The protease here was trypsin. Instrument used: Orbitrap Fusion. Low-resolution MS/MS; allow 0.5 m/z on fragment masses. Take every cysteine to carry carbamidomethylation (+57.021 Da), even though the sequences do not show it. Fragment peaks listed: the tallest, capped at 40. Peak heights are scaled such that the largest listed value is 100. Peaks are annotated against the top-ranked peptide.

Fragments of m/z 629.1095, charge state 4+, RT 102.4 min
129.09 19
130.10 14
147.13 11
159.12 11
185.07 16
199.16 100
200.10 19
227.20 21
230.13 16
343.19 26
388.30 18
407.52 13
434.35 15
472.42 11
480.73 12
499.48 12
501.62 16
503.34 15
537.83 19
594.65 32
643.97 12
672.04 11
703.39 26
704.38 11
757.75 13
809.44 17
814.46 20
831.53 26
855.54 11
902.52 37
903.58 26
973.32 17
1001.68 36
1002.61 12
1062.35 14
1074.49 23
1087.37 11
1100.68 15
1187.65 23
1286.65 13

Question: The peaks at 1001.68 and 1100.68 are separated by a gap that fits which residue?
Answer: The separation is 99.00, consistent with valine (V) at residue mass 99.07.

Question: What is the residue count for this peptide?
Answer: The peptide is 22 residues long.

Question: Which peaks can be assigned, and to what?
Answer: 147.13 -> y1; 388.30 -> y3; 503.34 -> y4; 703.39 -> y6; 831.53 -> y7; 902.52 -> y8; 1001.68 -> y9; 1100.68 -> y10; 973.32 -> y17++; 1087.37 -> y19++; 227.20 -> b2; 129.09 -> y1-H2O; 814.46 -> y7-NH3; 199.16 -> a2; 704.38 -> y6 isotope; 903.58 -> y8 isotope; 1002.61 -> y9 isotope

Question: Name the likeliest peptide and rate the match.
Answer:
#1 IINDLAERFPMIVVAQTVDKLK, high, 99%

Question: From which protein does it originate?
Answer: DNA-directed RNA polymerase subunit beta' (rpoC, A0QS66), residues 695 to 716.